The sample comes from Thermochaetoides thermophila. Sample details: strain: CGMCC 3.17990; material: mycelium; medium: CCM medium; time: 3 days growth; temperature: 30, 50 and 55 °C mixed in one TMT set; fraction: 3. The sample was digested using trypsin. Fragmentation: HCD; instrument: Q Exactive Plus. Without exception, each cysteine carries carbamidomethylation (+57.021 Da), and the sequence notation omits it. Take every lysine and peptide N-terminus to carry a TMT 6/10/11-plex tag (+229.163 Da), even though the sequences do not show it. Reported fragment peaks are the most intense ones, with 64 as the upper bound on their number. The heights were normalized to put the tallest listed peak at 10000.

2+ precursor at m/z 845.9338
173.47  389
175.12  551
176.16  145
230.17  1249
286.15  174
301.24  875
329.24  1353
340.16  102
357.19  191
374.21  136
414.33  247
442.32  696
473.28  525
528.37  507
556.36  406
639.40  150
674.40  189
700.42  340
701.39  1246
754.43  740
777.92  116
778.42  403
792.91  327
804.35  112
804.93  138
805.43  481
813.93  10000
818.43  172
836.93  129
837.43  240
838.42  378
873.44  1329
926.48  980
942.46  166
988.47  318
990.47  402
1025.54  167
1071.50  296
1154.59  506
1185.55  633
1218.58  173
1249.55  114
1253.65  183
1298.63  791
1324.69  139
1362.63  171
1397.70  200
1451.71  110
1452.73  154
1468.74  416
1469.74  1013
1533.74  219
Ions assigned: y1 +R at 175.12; y3 +AQ at 374.21; y4 +V at 473.28; y6 +VE at 701.39; y8 +GD at 873.44; y9 +D at 988.47; y11 +NM[+15.9949] at 1249.55; y12 +I at 1362.63; b1 +V at 329.24; b2 +I at 442.32; b3 +N at 556.36; b5 +M[+15.9949]D at 818.43; b7 +GD at 990.47; b9 +VE at 1218.58; y2-17 at 286.15; y3-17 at 357.19; y10-64 at 1071.50; y11-64 at 1185.55; y12-64 at 1298.63; b4-64 at 639.40; b5-64 at 754.43; b7-64 at 926.48; b8-64 at 1025.54; b9-64 at 1154.59; b10-64 at 1253.65; b11-64 at 1324.69; a1 at 301.24; a2 at 414.33; a3 at 528.37; precursor-64^2 at 813.93; precursor-18^2 at 836.93; precursor-17^2 at 837.43; intact tag at 230.17
Best match: VINM[+15.9949]DGDVEVAQR
Match probability: 99%
Also possible: none
Mods: oxidation on M4 | Molecular formula: C67[13C]4H120N19[15N]O25S | Share of listed intensity explained: 83% | Cleavages seen: 9 of 12 | Neutral mass: 1689.853 Da